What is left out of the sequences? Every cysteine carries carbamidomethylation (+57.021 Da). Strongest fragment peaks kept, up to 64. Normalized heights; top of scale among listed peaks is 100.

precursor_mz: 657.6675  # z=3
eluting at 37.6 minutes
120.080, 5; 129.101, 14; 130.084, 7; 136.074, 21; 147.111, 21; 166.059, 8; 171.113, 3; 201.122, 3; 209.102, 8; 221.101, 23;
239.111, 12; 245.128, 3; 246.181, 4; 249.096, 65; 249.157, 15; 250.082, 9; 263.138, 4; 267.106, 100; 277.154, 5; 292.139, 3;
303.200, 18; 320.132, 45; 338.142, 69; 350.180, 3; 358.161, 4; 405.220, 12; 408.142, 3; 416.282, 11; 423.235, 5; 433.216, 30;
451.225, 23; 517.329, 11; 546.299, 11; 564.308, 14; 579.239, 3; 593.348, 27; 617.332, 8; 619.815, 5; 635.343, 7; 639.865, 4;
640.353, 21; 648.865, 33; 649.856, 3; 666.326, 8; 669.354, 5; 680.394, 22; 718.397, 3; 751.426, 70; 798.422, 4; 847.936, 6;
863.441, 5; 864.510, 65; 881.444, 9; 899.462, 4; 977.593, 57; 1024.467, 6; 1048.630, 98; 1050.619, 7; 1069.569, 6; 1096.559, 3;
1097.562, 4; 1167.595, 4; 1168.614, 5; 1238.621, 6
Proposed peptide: no confident match
Neutral mass: 1969.981 Da

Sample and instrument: Protease: trypsin. Instrument: Orbitrap Exploris 480; fragmentation: HCD.